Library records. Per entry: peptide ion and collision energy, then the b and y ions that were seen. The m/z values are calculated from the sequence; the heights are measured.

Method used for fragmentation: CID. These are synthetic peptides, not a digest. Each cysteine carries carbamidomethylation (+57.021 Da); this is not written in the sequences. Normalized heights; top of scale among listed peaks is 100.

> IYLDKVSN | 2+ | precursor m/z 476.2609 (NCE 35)
220.093,2 [y2]; 277.155,43 [b2]; 390.239,7 [b3]; 410.234,2 [b7++]; 419.719,3 [y7++]; 447.256,3 [y4];
505.266,2 [b4]; 562.283,15 [y5]; 675.367,100 [y6]; 732.429,4 [b6]; 819.461,5 [b7]; 838.430,7 [y7]

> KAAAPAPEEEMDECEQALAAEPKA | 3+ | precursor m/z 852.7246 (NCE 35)
315.203,18 [y3]; 342.214,5 [b4]; 444.245,18 [y4]; 510.303,3 [b6]; 515.282,11 [y5]; 586.320,22 [y6];
594.290,1 [y11++]; 658.811,1 [y12++]; 685.301,2 [b13++]; 699.404,9 [y7]; 736.399,1 [b8]; 765.316,3 [b14++];
770.441,6 [y8]; 781.845,1 [y14++]; 829.837,5 [b15++]; 865.441,4 [b9]; 893.867,7 [b16++]; 898.499,4 [y9];
929.385,13 [b17++]; 985.927,29 [b18++]; 994.484,2 [b10]; 1021.446,25 [b19++]; 1023.935,3 [y18++]; 1027.542,3 [y10];
1056.964,85 [b20++]; 1107.980,4 [y20++]; 1121.486,100 [b21++]; 1125.525,2 [b11]; 1143.499,2 [y21++]; 1187.573,3 [y11];
1240.551,1 [b12]

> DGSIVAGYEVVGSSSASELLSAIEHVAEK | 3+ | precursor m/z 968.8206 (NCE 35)
373.172,2 [b4]; 413.227,1 [y7++]; 448.745,1 [y8++]; 472.240,4 [b5]; 492.261,1 [y9++]; 543.277,5 [b6];
548.803,1 [y10++]; 583.320,2 [y5]; 600.299,2 [b7]; 605.346,2 [y11++]; 669.867,1 [y12++]; 712.362,2 [y6];
713.383,6 [y13++]; 748.901,3 [y14++]; 763.362,6 [b8]; 792.417,31 [y15++]; 825.446,6 [y7]; 835.933,25 [y16++];
879.449,31 [y17++]; 892.405,16 [b9]; 896.484,4 [y8]; 907.960,67 [y18++]; 957.494,26 [y19++]; 983.516,3 [y9];
991.473,6 [b10]; 1007.029,17 [y20++]; 1071.550,42 [y21++]; 1090.542,16 [b11]; 1096.600,1 [y10]; 1147.563,13 [b12];
1153.082,22 [y22++]; 1181.592,100 [y23++]; 1209.684,4 [y11]; 1217.111,59 [y24++]; 1230.100,3 [b25++]; 1234.595,4 [b13];
1266.645,70 [y25++]; 1279.635,2 [b26++]; 1321.627,4 [b14]; 1323.187,7 [y26++]; 1338.726,2 [y12]; 1366.703,2 [y27++];
1379.675,5 [b28++]; 1479.696,1 [b16]; 1670.859,1 [y16]; 1814.913,1 [y18]

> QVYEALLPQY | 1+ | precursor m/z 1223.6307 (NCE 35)
407.193,4 [y3]; 520.277,4 [y4]; 591.277,2 [b5]; 633.361,1 [y5]; 704.398,19 [y6]; 817.445,100 [b7];
833.440,2 [y7]; 914.498,1 [b8]; 1042.557,6 [b9]

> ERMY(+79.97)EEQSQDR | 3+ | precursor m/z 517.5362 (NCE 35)
175.119,1 [y1]; 253.122,2 [y4++]; 290.146,6 [y2]; 317.151,6 [y5++]; 381.672,2 [y6++]; 395.135,1 [b5++];
417.191,2 [b3]; 418.204,10 [y3]; 446.194,2 [y7++]; 459.657,14 [b6++]; 505.237,100 [y4]; 523.686,2 [b7++];
567.202,5 [b8++]; 567.709,7 [y8++]; 631.231,2 [b9++]; 633.295,7 [y5]; 660.221,2 [b4]; 762.338,1 [y6];
789.264,3 [b5]; 918.306,2 [b6]

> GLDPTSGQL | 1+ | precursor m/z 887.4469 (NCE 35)
404.214,2 [y4]; 484.240,3 [b5]; 505.262,2 [y5]; 571.272,16 [b6]; 602.314,76 [y6]; 628.294,19 [b7];
717.341,31 [y7]; 756.352,100 [b8]

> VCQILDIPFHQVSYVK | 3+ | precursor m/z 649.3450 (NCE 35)
260.106,18 [b2]; 388.165,9 [b3]; 501.249,8 [b4]; 552.795,15 [y9++]; 595.345,1 [y5]; 609.338,76 [y10++];
614.333,6 [b5]; 666.851,15 [y11++]; 723.404,45 [y6]; 729.360,18 [b6]; 769.395,1 [b13++]; 779.935,42 [y13++];
842.444,4 [b7]; 843.964,100 [y14++]; 850.927,2 [b14++]; 860.462,2 [y7]; 900.461,1 [b15++]; 923.980,14 [y15++];
1104.584,7 [y9]; 1217.668,1 [y10]

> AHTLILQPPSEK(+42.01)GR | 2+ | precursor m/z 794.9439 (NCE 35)
310.151,2 [b3]; 406.717,1 [y7++]; 423.235,3 [b4]; 531.289,1 [y4]; 536.319,14 [b5]; 594.325,1 [b11++];
618.321,2 [y5]; 640.372,2 [y11++]; 649.403,17 [b6]; 679.377,1 [b12++]; 690.896,2 [y12++]; 715.373,3 [y6];
759.425,12 [y13++]; 777.462,96 [b7]; 812.426,100 [y7]; 874.515,2 [b8]; 940.485,16 [y8]; 1053.569,19 [y9];
1166.653,6 [y10]; 1187.642,1 [b11]; 1279.737,4 [y11]; 1380.785,5 [y12]; 1414.769,2 [b13]

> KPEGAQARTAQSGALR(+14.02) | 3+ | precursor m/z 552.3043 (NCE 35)
189.135,2 [y1]; 226.155,7 [b2]; 355.198,2 [b3]; 419.730,1 [b8++]; 430.277,2 [y4]; 483.256,1 [b5];
487.281,2 [y9++]; 505.773,2 [b10++]; 517.309,5 [y5]; 522.799,4 [y10++]; 586.828,5 [y11++]; 613.318,1 [b12++];
622.347,6 [y12++]; 641.829,2 [b13++]; 645.368,2 [y6]; 650.858,36 [y13++]; 677.347,3 [b14++]; 715.379,40 [y14++];
716.405,43 [y7]; 733.889,6 [b15++]; 763.905,100 [y15++]; 817.453,2 [y8]